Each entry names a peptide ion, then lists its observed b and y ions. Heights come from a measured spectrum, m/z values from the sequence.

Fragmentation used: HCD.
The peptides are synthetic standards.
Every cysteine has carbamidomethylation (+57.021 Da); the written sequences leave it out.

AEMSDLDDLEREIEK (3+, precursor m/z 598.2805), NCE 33
147.11 25 y1+
201.09 100 b2+
276.16 20 y2+
332.13 3 b3+
337.70 1 y5++
389.24 7 y3+
402.22 1 y6++
458.76 6 y7++
516.27 11 y8++
518.28 2 y4+
573.79 14 y9++
630.33 36 y10++
674.38 8 y5+
687.84 27 y11++
731.36 84 y12++
796.88 81 y13++
803.43 7 y6+
861.40 6 y14++
916.51 8 y7+
1031.54 10 y8+
1146.56 12 y9+
1259.65 3 y10+
1374.67 3 y11+
1461.71 2 y12+

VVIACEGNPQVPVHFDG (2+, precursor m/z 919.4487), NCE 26
199.14 32 b2+
312.23 20 b3+
338.13 1 y3+
383.27 10 b4+
475.19 18 y4+
498.25 1 y9++
543.30 4 b5+
574.26 2 y5+
671.31 100 y6+
728.32 3 y13++
729.36 4 b7+
763.84 2 y14++
770.38 12 y7+
820.38 4 y15++
843.40 15 b8+
898.44 2 y8+
940.46 1 b9+
995.49 57 y9+
1068.51 4 b10+
1109.54 5 y10+
1166.56 16 y11+
1167.58 18 b11+
1295.60 10 y12+
1455.63 12 y13+
1526.67 11 y14+
1639.75 3 y15+

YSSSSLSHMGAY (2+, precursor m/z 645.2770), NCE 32
182.08 100 y1+
251.10 21 b2+
578.24 21 y5+
665.27 23 y6+
778.36 14 y7+
865.39 18 y8+
952.42 15 y9+
1039.45 29 y10+
1108.47 14 b11+
1126.48 20 y11+

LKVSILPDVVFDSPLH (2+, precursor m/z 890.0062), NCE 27
156.08 16 y1+
242.19 23 b2+
269.16 1 y2+
341.25 16 b3+
366.21 10 y3+
428.29 9 b4+
453.25 15 y4+
541.37 26 b5+
563.28 1 y10++
568.27 4 y5+
619.82 1 y11++
654.45 49 b6+
707.40 1 b13++
715.34 9 y6+
751.51 1 b7+
769.42 1 y14++
814.41 7 y7+
833.46 7 y15++
866.53 2 b8+
913.48 6 y8+
965.60 3 b9+
1028.50 4 y9+
1064.67 4 b10+
1125.56 100 y10+
1211.74 1 b11+
1238.64 35 y11+
1326.77 6 b12+
1351.73 7 y12+
1413.80 2 b13+
1438.76 18 y13+
1537.83 14 y14+
1623.94 4 b15+

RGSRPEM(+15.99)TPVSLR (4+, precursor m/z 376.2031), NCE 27
175.12 15 y1+
188.12 1 y3++
229.14 3 b4++
277.47 9 b7+++
277.66 1 b5++
286.18 4 y5++
288.20 7 y2+
311.15 2 b8+++
342.18 23 b6++
343.50 1 b9+++
375.24 100 y3+
405.54 1 b11+++
415.70 22 b7++
443.23 1 b12+++
457.26 1 b4+
466.22 94 b8++
474.30 21 y4+
564.28 1 b10++
571.36 14 y5+

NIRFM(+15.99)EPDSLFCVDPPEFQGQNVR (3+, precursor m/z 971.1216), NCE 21
175.12 3 y1+
228.13 1 b2+
274.19 1 y2+
384.24 2 b3+
388.23 2 y3+
510.23 1 b8++
516.29 1 y4+
531.30 1 b4+
537.77 3 y9++
553.75 2 b9++
573.31 5 y5+
586.30 100 y10++
610.29 6 b10++
643.81 10 y11++
678.34 2 b5+
683.83 6 b11++
693.34 3 y12++
701.37 4 y6+
763.84 11 b12++
773.36 4 y13++
807.38 6 b6+
813.38 8 b13++
846.89 2 y14++
848.44 4 y7+
870.89 20 b14++
904.43 1 b7+
919.42 3 b15++
977.48 1 y8+
1019.46 2 b8+
1032.46 1 b17++
1052.99 1 y18++
1074.53 8 y9+
1106.00 1 b18++
1106.49 3 b9+
1170.03 1 b19++
1171.59 39 y10+
1219.58 8 b10+
1286.61 16 y11+
1366.65 7 b11+
1369.12 1 b23++
1385.68 3 y12+
1526.68 2 b12+
1545.71 2 y13+
1625.75 4 b13+
1740.77 11 b14+

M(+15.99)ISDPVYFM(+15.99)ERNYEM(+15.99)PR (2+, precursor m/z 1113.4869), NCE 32
175.12 5 y1+
261.13 6 b2+
272.17 14 y2+
348.16 3 b3+
419.21 12 y3+
463.19 7 b4+
548.25 2 y4+
555.75 2 y8++
659.31 5 b6+
702.81 2 y10++
711.31 2 y5+
822.37 3 b7+
825.36 4 y6+
882.40 100 y13++
981.46 5 y7+